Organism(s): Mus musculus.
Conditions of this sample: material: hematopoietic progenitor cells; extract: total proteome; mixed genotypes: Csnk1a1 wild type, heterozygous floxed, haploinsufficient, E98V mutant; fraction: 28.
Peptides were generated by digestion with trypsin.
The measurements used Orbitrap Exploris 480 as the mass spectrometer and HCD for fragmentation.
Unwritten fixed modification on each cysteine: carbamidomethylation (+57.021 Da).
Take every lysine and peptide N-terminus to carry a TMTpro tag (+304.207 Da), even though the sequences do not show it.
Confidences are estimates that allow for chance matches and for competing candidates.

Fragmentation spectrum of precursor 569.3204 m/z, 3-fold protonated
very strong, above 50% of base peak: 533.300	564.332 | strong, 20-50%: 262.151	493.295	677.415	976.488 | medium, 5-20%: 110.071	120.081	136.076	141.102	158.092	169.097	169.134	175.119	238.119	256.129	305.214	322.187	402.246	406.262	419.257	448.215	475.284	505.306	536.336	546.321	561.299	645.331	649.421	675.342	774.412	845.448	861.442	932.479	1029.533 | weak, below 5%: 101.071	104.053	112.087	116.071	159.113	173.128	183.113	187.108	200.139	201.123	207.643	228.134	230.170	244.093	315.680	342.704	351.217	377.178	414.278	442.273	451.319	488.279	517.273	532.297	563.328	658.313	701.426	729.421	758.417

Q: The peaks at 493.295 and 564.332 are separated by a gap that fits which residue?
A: The spacing comes out at 71.037. That corresponds to alanine (A), residue mass 71.037.

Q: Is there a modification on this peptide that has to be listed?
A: None to report.

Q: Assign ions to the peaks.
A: Imm-R-17 112.087, PA-28 internal 141.102, y1-17 158.092, SV-28 internal 159.113, PA internal 169.097, y1 175.119, SV internal 187.108, NL-28 internal 200.139, NL internal 228.134, PAS-18 internal 238.119, PAS internal 256.129, y2 262.151, whole tag 305.214, y3 377.178, b1 406.262, y4 448.215, b2-18 475.284, b2 493.295, a3 536.336, b3-18 546.321, y5 561.299, b3 564.332, a4 649.421, y6-17 658.313, y6 675.342, b4 677.415, y7 774.412, y8 861.442, y9 932.479, y10 1029.533

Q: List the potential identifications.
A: TSAIPASVNLADSR [very strong]

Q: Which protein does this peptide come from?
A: Serine/arginine repetitive matrix protein 2 (Srrm2, Q8BTI8), residues 2199 to 2212.

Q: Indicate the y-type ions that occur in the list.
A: y1, y2, y3, y4, y5, y6, y7, y8, y9 and y10.

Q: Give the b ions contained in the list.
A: b1, b2, b3 and b4.